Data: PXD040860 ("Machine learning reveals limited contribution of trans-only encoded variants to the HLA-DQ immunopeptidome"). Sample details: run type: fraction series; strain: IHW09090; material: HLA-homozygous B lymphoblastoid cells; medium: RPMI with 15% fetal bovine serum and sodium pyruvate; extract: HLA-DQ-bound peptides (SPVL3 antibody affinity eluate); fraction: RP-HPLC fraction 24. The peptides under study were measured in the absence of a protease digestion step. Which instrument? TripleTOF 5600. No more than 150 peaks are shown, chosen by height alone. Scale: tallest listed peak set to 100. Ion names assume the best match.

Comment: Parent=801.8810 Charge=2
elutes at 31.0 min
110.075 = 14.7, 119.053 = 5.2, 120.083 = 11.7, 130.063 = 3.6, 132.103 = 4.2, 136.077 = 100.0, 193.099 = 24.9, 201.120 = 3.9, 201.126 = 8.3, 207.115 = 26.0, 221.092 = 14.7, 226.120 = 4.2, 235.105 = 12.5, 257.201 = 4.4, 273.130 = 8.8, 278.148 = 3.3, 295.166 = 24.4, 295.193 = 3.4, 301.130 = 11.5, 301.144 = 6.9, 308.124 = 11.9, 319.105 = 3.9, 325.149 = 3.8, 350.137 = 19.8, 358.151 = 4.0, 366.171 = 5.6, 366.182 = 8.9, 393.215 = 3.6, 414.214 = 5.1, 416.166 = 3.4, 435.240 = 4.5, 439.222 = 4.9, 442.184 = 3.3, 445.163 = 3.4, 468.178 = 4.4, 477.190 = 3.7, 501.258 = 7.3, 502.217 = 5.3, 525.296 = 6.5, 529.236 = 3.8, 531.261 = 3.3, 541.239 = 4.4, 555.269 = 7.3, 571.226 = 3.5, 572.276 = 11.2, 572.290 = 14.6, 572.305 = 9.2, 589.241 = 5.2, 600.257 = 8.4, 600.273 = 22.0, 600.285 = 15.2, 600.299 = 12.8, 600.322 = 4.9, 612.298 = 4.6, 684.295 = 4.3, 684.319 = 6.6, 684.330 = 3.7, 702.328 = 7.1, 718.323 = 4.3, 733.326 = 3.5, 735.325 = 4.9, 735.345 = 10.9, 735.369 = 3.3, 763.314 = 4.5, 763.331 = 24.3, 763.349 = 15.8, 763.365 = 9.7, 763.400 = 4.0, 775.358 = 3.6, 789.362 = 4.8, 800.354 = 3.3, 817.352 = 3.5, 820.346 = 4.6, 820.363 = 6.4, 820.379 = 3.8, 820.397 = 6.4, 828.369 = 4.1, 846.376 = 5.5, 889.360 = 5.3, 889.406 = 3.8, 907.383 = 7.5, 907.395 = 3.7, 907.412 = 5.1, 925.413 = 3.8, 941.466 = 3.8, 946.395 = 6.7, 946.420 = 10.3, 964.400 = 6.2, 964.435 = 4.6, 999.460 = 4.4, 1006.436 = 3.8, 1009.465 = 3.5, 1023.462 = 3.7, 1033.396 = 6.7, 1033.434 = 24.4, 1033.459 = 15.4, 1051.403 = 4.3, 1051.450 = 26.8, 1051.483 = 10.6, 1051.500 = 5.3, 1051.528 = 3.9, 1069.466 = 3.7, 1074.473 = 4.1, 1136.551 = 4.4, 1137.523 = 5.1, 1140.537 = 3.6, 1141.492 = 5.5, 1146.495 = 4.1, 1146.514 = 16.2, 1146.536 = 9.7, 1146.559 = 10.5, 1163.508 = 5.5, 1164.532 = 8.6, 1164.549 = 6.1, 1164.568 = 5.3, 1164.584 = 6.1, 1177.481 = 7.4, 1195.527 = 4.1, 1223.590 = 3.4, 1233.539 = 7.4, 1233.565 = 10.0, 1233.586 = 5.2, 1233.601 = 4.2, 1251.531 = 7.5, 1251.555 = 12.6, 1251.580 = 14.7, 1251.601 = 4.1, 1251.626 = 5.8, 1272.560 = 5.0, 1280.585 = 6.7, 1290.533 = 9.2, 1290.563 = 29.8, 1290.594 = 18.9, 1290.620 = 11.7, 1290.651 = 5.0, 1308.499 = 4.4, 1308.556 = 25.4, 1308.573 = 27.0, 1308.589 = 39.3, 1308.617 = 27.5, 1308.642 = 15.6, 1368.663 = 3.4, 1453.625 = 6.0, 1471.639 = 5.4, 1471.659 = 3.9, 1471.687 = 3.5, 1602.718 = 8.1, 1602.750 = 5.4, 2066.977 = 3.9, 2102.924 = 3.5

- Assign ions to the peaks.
  m/z 132.10: y1
m/z 295.17: y2
m/z 439.22: y4
m/z 1140.54: y11
m/z 1368.66: y13
m/z 235.11: b2
m/z 350.14: b3
m/z 600.27: b5
m/z 763.35: b6
m/z 820.36: b7
m/z 907.38: b8
m/z 964.40: b9
m/z 1051.45: b10
m/z 1164.53: b11
m/z 1251.56: b12
m/z 1308.59: b13
m/z 1471.64: b14
m/z 946.40: b9-H2O
m/z 1033.43: b10-H2O
m/z 1146.51: b11-H2O
m/z 1233.57: b12-H2O
m/z 1290.56: b13-H2O
m/z 1453.63: b14-H2O
m/z 207.12: a2
m/z 735.35: a6
m/z 1280.59: a13
m/z 1602.75: parent
m/z 308.12: internal YGS
m/z 358.15: internal HYG
m/z 414.21: internal IHY
m/z 120.08: immonium F
m/z 136.08: immonium Y

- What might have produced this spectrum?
  SFDIHYGSGSLSGYL
Confidence in the match: 99%
Competing matches: -

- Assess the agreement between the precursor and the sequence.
  Theory gives m/z 801.8754; the error is then +7.0 ppm.

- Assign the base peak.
  That's immonium Y at m/z 136.077, in other words the immonium ion of tyrosine.